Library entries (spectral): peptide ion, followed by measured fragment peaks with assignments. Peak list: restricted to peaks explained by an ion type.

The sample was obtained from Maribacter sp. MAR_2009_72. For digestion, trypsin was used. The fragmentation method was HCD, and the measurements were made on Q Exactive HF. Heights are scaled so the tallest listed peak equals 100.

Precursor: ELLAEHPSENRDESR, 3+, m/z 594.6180
175.119 [16] <y1>
185.128 [10] <internal LA>
215.139 [87] <a2>
225.123 [8] <b2-H2O>
235.118 [13] <internal HP>
243.134 [43] <b2>
262.151 [36] <y2>
267.108 [10] <internal EH>
338.207 [16] <b3-H2O>
356.218 [11] <b3>
388.684 [25] <y6++>
391.194 [18] <y3>
513.911 [29] <y13+++>
545.248 [99] <y9++>
588.613 [52] <p-H2O+++>
613.779 [79] <y10++>
678.301 [46] <y11++>
713.821 [100] <y12++>
770.362 [81] <y13++>
1089.484 [15] <y9>
Estimated confidence: high, 99%

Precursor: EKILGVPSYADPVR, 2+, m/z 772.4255
136.075 [4] <Y immonium>
175.119 [12] <y1>
199.179 [3] <internal IL-CO>
227.175 [3] <internal IL>
240.134 [26] <b2-H2O>
258.145 [15] <b2>
270.181 [8] <internal LGV>
284.196 [5] <internal ILG>
353.219 [9] <b3-H2O>
354.212 [3] <y3-NH3>
355.270 [9] <internal KIL>
383.264 [8] <internal ILGV>
484.312 [5] <b4>
612.403 [2] <a6>
622.394 [13] <b6-H2O>
640.405 [13] <b6>
807.392 [2] <y7>
887.431 [3] <y8-NH3>
904.451 [100] <y8>
1003.513 [7] <y9>
1060.538 [43] <y10>
1156.574 [3] <b11-NH3>
1173.623 [32] <b11>
1286.707 [15] <y12>
Estimated confidence: high, 99%